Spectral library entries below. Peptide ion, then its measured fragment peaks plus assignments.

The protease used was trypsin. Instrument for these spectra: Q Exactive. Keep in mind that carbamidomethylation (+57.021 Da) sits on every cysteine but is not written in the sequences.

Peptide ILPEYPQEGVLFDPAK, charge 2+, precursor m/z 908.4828
115.087 3
120.081 4 imm(F)
129.102 10 y1-H2O
136.076 13 imm(Y)
147.112 15 y1
169.098 6
171.113 4
199.108 36
199.181 21 a2
218.150 5 y2
226.118 15
227.103 100
227.174 11 b2
286.141 7 internal EGV
315.204 41 y3
343.159 3
355.160 12 internal PQE
390.169 22 internal PEY
412.181 3 internal PQEG
430.232 6 y4
443.923 9
452.210 5
486.430 3
511.249 13 internal PQEGV
537.300 7
556.347 15
565.301 8
577.304 6 y5
600.820 4 y11(2+)
690.380 6 y6
724.476 4
846.470 7 y8
886.429 15
900.797 4
975.518 5 y9
1120.632 23
1174.625 6
1200.620 40 y11
1202.612 5
1367.466 8
Reliability: high, 99%

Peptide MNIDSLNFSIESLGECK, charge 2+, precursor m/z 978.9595
104.054 53 imm(M)
120.081 9 imm(F)
129.103 11 y1-H2O
133.043 5 imm(C(cam))
173.129 9 internal SL-CO
183.113 6 internal SL-H2O
200.140 13 internal NI-CO
201.070 24
201.124 8 internal SL
228.136 21 internal NI
229.065 18 b2-NH3
234.125 4 internal NF-CO
246.091 100 b2
262.120 6 internal NF
289.133 11 y2-H2O
298.141 8 internal IDS-H2O
307.145 52 y2
314.153 15
316.152 5 internal IDS
330.168 4 internal SIE
343.161 5 internal NID
347.102 9 internal GEC
359.175 14 b3
412.183 4
418.177 5 y3-H2O
430.196 4 internal NIDS
442.407 9
474.201 4 b4
493.210 56 y4
606.291 15 y5
693.328 34 y6
804.355 6 y7-H2O
822.368 29 y7
935.446 16 b8
1004.462 4 b9-H2O
1022.492 38 y9
1080.505 4
1169.549 25 y10
1263.163 4
1283.573 16 y11
Reliability: high, 99%

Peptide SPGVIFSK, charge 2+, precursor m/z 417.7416
120.081 42 imm(F)
127.087 11 internal PG-CO
129.103 100 y1-H2O
130.087 33 y1-NH3
147.113 49 y1
155.082 47 internal PG
157.098 99 a2
173.129 8
175.119 18
185.093 32 b2
185.165 7 internal VI-CO
199.108 6
213.161 8 internal VI
216.135 19 y2-H2O
224.104 12 b3-H2O
233.166 8 internal IF-CO
234.146 84 y2
235.109 9 internal FS
242.114 28 b3
254.151 34 internal PGV
261.160 8 internal IF
270.182 48 internal GVI
288.203 7
313.188 11 a4
339.240 10
341.181 9 b4
348.193 6 internal IFS
363.203 9 y3-H2O
367.235 12 internal PGVI
381.215 78 y3
387.272 7
391.198 6
451.305 12
476.288 6 y4-H2O
494.299 39 y4
593.368 16 y5
621.372 15
650.389 98 y6
747.449 71 y7
793.420 23
Reliability: high, 99%

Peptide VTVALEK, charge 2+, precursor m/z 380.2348
101.072 2
102.055 3 imm(E)
110.072 2
111.092 6
129.102 31 y1-H2O
130.086 22 y1-NH3
138.091 12
143.118 15 internal VA-CO
147.113 33 y1
155.118 9
157.134 16 internal AL-CO
159.076 2
171.113 23 internal VA
173.128 100 a2
183.113 20 b2-H2O
185.128 22 internal AL
187.144 2
201.124 55 b2
211.108 2
215.139 8 internal LE-CO
239.176 3
240.134 17
243.133 11 internal LE
254.148 3 internal TVA-H2O
255.206 57
258.145 53 y2-H2O
272.161 45 internal TVA
276.155 43 y2
282.145 3
284.197 14 internal VAL
300.155 2
314.172 4 internal ALE
353.217 2 b4-H2O
385.243 7 internal TVAL
389.239 33 y3
444.242 3
460.277 54 y4
559.345 32 y5
642.378 2 y6-H2O
660.394 41 y6
Reliability: high, 99%

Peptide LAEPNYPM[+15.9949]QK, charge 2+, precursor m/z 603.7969
102.054 43 imm(E)
110.072 11
129.103 26 y1-H2O
130.086 10 y1-NH3
133.061 20
136.076 15 imm(Y)
147.113 18 y1
157.134 100 a2
181.097 13
185.129 86 b2
197.129 6
201.087 12 internal AE
201.124 16
209.092 6
212.103 41 internal PN
215.140 34
243.134 18
245.075 5
245.097 12 internal PM[+15.9949]
257.161 7 y2-H2O
258.145 13 y2-NH3
275.172 13 y2
286.175 5 a3
309.158 11
323.136 34
358.163 50
358.206 7 y3-CH4SO
373.155 8 internal PM[+15.9949]Q
375.168 20 internal PNY
422.207 11 y3
455.263 73 y4-CH4SO
519.261 92 y4
618.323 20 y5-CH4SO
682.323 9 y5
732.369 6 y6-CH4SO
796.375 10
829.422 58 y7-CH4SO
893.413 32 y7
964.946 6
1200.393 6
Reliability: high, 99%

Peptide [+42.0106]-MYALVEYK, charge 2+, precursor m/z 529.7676
104.051 12 imm(M)
119.050 5
120.081 4
129.103 10 y1-H2O
130.087 7 y1-NH3
136.076 100 imm(Y)
146.064 10 a1
147.113 10 y1
157.134 2 internal AL-CO
174.058 3 b1
175.119 1
185.129 5 internal AL
185.165 5 internal LV-CO
201.124 2 internal VE-CO
207.113 14 internal YA-CO
213.159 5 internal LV
229.119 5 internal VE
235.108 8 internal YA
265.117 2
284.197 4 internal ALV
292.167 3 y2-H2O
310.177 22 y2
337.122 9 b2
342.203 3 internal LVE
348.192 4 internal YAL
408.160 4 b3
421.210 13 y3-H2O
439.218 7 y3
442.342 2
538.289 6 y4
651.372 8 y5
722.404 8 y6
885.472 2 y7
1004.159 1
Reliability: high, 99%